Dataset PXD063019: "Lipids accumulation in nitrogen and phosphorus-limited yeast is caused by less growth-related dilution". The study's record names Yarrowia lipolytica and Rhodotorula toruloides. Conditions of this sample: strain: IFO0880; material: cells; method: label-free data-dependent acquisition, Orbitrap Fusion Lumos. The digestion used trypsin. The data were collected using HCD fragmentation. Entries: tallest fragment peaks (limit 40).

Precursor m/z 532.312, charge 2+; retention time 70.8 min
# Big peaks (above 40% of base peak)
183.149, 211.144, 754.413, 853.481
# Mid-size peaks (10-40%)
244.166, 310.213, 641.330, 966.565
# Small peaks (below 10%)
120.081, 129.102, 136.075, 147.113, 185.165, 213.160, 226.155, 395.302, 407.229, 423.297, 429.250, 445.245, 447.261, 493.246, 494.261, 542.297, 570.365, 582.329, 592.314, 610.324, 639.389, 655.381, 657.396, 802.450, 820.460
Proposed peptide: PLVIFSYPK [high, 99%]
Modifications: none; Calculated monoisotopic mass: 1062.6114 Da; Explained intensity: 96%; Bond coverage: 8 of 8; Observed mass: 1062.609 Da; Order not shown by the fragments: none
Matched peaks: F immonium 120.08, y1-H2O 129.10, Y immonium 136.08, y1 147.11, a2 183.15, internal LV-CO 185.17, b2 211.14, internal LV 213.16, y2-H2O 226.16, y2 244.17, b3 310.21, a4 395.30, y3 407.23, b4 423.30, internal VIFS 447.26, y4 494.26, b5 570.37, b6-H2O 639.39, y5 641.33, b6 657.40, y6 754.41, b7-H2O 802.45, b7 820.46, y7 853.48, y8 966.57